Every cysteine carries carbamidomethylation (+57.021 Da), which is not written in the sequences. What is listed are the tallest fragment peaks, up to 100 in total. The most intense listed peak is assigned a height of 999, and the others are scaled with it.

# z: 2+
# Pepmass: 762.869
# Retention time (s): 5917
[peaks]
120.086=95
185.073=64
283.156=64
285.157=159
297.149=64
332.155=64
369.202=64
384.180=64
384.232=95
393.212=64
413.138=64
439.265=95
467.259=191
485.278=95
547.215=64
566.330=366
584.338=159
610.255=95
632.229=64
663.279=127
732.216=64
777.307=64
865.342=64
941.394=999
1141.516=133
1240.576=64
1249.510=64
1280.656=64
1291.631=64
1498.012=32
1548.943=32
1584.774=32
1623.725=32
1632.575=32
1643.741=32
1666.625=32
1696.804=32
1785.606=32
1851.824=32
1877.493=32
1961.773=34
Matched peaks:
610.255	y5
941.394	y8 +PAY
1141.516	y10 +TV
1240.576	y11 +V
285.157	b3 +NAV
485.278	b5 +VT
584.338	b6 +V
1291.631	b12
467.259	b5-H2O
566.330	b6-H2O
Possible identities:
  NAVVTVPAYFNDSQ (prob. 0.90)
PTMs: none
Chemical formula: C68H101N17O23
Monoisotopic mass: 1523.7256 Da
Explained intensity: 57%
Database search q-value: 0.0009
Termini: one end was not made by the enzyme
Order not fixed by the main ion series: N1-V3, P7-Y9, F10-D12, S13-Q14

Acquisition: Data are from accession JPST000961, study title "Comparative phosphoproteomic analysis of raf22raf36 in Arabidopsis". Derived from Arabidopsis thaliana. Peptides were generated by digestion with trypsin. Spectra were acquired on TripleTOF 5600.